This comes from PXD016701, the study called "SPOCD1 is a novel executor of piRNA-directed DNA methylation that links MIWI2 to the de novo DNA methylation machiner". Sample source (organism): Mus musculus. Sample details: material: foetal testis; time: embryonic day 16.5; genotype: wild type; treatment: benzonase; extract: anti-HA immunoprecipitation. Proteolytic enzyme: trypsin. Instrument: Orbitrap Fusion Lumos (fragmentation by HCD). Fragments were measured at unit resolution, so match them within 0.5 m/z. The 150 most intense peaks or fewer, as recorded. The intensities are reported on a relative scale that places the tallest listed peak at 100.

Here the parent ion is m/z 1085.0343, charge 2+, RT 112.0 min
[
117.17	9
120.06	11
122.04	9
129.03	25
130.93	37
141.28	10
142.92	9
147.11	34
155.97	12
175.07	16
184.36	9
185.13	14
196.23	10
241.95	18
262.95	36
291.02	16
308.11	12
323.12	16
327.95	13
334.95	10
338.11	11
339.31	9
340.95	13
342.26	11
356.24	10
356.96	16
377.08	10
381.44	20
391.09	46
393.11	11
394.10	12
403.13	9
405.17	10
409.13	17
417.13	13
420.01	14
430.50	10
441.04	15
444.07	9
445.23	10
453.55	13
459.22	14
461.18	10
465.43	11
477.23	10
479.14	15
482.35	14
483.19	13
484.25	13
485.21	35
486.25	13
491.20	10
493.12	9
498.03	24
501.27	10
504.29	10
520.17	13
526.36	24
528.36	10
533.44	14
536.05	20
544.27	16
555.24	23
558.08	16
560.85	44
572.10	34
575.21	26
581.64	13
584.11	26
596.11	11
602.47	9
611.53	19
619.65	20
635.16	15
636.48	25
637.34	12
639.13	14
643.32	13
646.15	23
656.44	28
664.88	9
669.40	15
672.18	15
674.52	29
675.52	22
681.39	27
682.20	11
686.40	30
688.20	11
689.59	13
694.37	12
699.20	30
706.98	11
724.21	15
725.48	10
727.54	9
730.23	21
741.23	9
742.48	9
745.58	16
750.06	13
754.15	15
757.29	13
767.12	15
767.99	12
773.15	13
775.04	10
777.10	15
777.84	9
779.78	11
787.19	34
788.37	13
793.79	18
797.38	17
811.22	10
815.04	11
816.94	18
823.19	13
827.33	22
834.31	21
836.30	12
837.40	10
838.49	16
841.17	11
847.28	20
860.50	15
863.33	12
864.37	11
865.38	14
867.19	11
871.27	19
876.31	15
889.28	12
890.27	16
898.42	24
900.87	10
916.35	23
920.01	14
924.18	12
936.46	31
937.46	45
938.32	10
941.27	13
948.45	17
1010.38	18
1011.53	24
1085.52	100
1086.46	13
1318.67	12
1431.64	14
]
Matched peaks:
mz,ion
175.07,y1 +R
338.11,y2 +Y
485.21,y3 +M[Oxidation]
584.11,y4 +V
699.20,y5 +D
827.33,y6 +Q
898.42,y7 +A
787.19,b7
916.35,b8 +E
142.92,a2
405.17,a4
120.06,imm. F
486.25,y3 M+1
788.37,b7 M+1
Rank 1: AVFDQIIELQNAQDVM[Oxidation]YR - 99%
Mods: oxidation on M16 | Formula: C95H149N25O31S | Calculated mass: 2168.0572 Da | Backbone bonds with an ion: 9 of 17 | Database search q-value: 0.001 | Observed mass: 2168.054 Da